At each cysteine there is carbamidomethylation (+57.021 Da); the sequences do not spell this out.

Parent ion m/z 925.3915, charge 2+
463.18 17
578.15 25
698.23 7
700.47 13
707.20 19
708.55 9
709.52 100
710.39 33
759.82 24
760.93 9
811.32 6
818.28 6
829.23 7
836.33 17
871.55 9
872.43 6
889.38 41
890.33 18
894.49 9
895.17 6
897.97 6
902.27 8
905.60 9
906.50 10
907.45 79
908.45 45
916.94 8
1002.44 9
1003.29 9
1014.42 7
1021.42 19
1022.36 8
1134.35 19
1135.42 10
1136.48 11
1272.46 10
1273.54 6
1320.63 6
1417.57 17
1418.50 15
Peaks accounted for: 709.52 [y13^2]; 907.45 [y8]; 908.45 [y8 isotope]; 578.15 [y5]; 759.82 [y14^2]; 1134.35 [y10]; 707.20 [y6]; 1021.42 [y9]; 463.18 [y4]; 836.33 [y7]; 1417.57 [y13]; 1418.50 [y13 isotope]; 700.47 [y13-H2O^2]; 1272.46 [b12]; 1135.42 [y10 isotope]; 1003.29 [y9-H2O]; 1022.36 [y9 isotope]; 1014.42 [b10]; 698.23 [b7-H2O]; 829.23 [b8]; 811.32 [b8-H2O]; 1273.54 [b12 isotope]; 1320.63 [y12]; 818.28 [y7-H2O]
Possible identities:
1. TDDTPGELNAEEN[+0.9840]SSNR - strong
2. TDDTPGELNAEENSSN[+0.9840]R - very weak
Positional isomers that this scan does not fully resolve.
Chemical formula: C71H112N22O36
Share of listed intensity explained: 71%
Neutral mass: 1848.768 Da
Order taken from the database: T1-D3, G6-E7, S14-R17

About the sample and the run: The enzyme used for digestion was trypsin. Method used for fragmentation: CID. Fragment m/z values are accurate only to about 0.5.